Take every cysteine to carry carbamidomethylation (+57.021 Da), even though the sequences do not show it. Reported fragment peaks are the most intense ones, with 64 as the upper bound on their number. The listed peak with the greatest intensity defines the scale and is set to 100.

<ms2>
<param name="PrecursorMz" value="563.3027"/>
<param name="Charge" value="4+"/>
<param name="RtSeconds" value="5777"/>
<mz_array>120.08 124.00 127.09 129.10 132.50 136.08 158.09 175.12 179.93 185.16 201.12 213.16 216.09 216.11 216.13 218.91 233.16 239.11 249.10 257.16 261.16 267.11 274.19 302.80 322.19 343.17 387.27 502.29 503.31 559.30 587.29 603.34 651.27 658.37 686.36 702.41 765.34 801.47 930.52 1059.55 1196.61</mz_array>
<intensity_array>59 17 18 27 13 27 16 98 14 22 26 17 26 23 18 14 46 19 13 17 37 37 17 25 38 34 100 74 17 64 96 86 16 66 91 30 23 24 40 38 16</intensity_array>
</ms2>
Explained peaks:
* 120.08 = Imm-F
* 158.09 = y1-NH3
* 175.12 = y1
* 185.16 = internal VL-CO
* 201.12 = internal VT
* 213.16 = internal VL
* 239.11 = internal TH
* 257.16 = y2-NH3
* 267.11 = internal HE
* 274.19 = y2
* 343.17 = b3
* 387.27 = y3
* 502.29 = y4
* 559.30 = a5
* 587.29 = b5
* 603.34 = y5
* 658.37 = a6
* 686.36 = b6
* 702.41 = y6
* 801.47 = y7
* 930.52 = y8
* 1059.55 = y9
* 1196.61 = y10
Call: GERPFVLGPTHEEVVTDIVR - 0.99
Molecular formula: C100H160N28O31; Matched intensity: 73%; Bond coverage: 13 of 19; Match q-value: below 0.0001; Residues whose order the peaks leave open: G1-R3, P4-F5, L7-T10

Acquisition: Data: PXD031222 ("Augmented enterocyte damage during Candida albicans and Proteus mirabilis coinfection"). The study covers Candida albicans and Proteus mirabilis HI4320. Sample details: strain: HI4320; medium: KBM cell culture medium; treatment: none (unconditioned medium); time: 5 h. The peptides result from digestion with trypsin. Instrument of acquisition: Q Exactive HF.